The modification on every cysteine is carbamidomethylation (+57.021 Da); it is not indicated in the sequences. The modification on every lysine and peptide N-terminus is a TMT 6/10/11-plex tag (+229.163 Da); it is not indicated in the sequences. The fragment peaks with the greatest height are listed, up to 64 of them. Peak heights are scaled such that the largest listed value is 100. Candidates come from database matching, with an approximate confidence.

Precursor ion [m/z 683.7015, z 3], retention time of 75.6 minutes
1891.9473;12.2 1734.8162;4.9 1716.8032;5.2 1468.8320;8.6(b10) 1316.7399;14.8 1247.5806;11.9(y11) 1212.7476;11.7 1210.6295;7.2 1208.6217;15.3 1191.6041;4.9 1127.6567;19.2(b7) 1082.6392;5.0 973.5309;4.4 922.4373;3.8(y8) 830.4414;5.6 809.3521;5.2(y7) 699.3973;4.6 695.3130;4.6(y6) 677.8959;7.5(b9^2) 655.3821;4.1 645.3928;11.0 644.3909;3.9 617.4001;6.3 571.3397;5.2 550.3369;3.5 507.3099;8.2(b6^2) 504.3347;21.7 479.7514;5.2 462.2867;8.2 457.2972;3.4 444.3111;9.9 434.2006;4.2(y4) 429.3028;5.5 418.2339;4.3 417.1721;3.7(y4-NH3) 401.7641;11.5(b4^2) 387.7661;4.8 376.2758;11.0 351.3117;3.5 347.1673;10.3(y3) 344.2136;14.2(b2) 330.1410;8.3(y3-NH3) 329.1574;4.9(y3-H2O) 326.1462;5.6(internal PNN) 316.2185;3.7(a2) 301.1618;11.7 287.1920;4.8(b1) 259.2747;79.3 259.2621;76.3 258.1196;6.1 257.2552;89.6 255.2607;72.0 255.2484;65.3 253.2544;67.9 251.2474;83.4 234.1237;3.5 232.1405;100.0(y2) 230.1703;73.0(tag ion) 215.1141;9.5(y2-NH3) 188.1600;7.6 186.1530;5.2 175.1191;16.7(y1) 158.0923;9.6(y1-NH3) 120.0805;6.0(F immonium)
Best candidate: GGTKPNNLNNFSN[+0.9840]GR
Probability: 0.99
Formula: C81[13C]8H143N25[15N]2O28; Bonds covered: 12 of 14; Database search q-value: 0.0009; Neutral mass: 2048.083 Da; Stretches of unproven order: T3-K4, P5-N6

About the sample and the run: The specimen is from Mytilus galloprovincialis. Sample details: material: oocytes; multiplexed conditions: seawater control, DMSO 1.5 M, ethylene glycol 1.5 M, each cryoprotectant with flash freezing or monitored slow freezing; fraction: 6. enzyme=trypsin. The peptides were measured on LTQ Orbitrap Elite.